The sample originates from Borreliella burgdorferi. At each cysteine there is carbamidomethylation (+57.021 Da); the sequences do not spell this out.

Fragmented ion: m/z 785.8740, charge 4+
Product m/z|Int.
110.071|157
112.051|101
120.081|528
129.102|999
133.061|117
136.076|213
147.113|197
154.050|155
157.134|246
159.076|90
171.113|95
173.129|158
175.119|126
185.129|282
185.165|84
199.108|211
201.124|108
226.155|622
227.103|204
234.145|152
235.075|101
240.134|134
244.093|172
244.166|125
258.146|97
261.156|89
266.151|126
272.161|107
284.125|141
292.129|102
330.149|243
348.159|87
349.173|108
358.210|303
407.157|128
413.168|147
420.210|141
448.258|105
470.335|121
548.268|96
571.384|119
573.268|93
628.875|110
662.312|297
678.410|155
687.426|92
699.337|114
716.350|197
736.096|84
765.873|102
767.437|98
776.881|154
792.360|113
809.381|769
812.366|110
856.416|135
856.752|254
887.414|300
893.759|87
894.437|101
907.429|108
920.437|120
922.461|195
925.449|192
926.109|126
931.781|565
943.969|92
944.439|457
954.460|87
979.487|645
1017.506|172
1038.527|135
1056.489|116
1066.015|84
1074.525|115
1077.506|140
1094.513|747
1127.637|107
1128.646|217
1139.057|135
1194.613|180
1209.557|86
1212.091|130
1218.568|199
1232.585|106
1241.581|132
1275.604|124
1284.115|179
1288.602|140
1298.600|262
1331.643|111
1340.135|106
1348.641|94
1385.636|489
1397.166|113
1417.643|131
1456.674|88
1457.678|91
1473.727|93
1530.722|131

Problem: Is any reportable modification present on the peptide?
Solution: Yes, namely acetylation on the N-terminus and cyclisation to pyroglutamate on E1.

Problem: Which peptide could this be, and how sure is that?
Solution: [Acetyl]-E[Glu->pyro-Glu]KDPEELNTYKSILASGFDGIFNQADSK
Est. probability: 0.90
Next best: nothing close

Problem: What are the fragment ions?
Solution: 147.113 [y1], 234.145 [y2], 349.173 [y3], 420.210 [y4], 548.268 [y5], 662.312 [y6], 809.381 [y7], 922.461 [y8], 979.487 [y9], 1094.513 [y10], 1241.581 [y11], 1298.600 [y12], 1385.636 [y13], 1456.674 [y14], 154.050 [b1], 129.102 [y1-H2O], 792.360 [y7-NH3], 133.061 [b2-NH3(2+)], 272.161 [internal LAS], 292.129 [internal SGF], 407.157 [internal SGFD], 120.081 [imm. F], 136.076 [imm. Y], 1457.678 [y14 isotope]

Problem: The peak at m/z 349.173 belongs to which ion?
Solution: Assignment for m/z 349.173: y3, i.e. the last 3 residues (DSK), charge 1+.

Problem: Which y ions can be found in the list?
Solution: y1, y2, y3, y4, y5, y6, y7, y8, y9, y10, y11, y12, y13 and y14.

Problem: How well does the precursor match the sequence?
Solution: Error in ppm: -10.1 (calculated m/z 785.8819).

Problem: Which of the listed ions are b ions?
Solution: b1.